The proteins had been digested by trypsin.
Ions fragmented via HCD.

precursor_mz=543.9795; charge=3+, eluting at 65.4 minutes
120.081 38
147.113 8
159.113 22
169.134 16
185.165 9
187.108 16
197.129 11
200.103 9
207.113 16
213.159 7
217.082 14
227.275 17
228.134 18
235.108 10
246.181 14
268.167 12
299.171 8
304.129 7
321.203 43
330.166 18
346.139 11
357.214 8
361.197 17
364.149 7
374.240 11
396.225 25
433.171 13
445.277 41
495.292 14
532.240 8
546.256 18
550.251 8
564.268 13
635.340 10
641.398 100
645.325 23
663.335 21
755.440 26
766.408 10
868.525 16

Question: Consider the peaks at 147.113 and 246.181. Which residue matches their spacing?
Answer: A residue mass of 99.068, that of valine (V), matches the observed gap of 99.068.

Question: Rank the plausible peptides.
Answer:
1. VSFSELVLNPVAQVK (prob. 99%)

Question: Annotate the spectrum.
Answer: 120.081 Imm-F, 147.113 y1, 159.113 a2, 169.134 int(PV-CO), 185.165 int(LV-CO), 187.108 b2, 197.129 int(PV), 200.103 int(AQ), 207.113 int(SF-CO), 213.159 int(LV), 217.082 int(SE), 228.134 int(LN), 235.108 int(SF), 246.181 y2, 268.167 int(PVA), 299.171 int(VAQ), 321.203 y6^2, 330.166 int(SEL), 346.139 int(FSE-H2O), 357.214 y3-NH3, 364.149 int(FSE), 374.240 y3, 396.225 int(PVAQ), 445.277 y4, 495.292 int(PVAQV), 532.240 b5-H2O, 550.251 b5, 635.340 a6, 641.398 y6, 645.325 b6-H2O, 663.335 b6, 755.440 y7, 868.525 y8

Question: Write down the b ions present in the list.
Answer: b2, b5 and b6.

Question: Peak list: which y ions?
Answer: y1, y2, y3, y4, y6, y7 and y8.

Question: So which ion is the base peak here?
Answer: Ion: y6. m/z: 641.398. Corresponds to the last 6 residues (PVAQVK), charge 1+.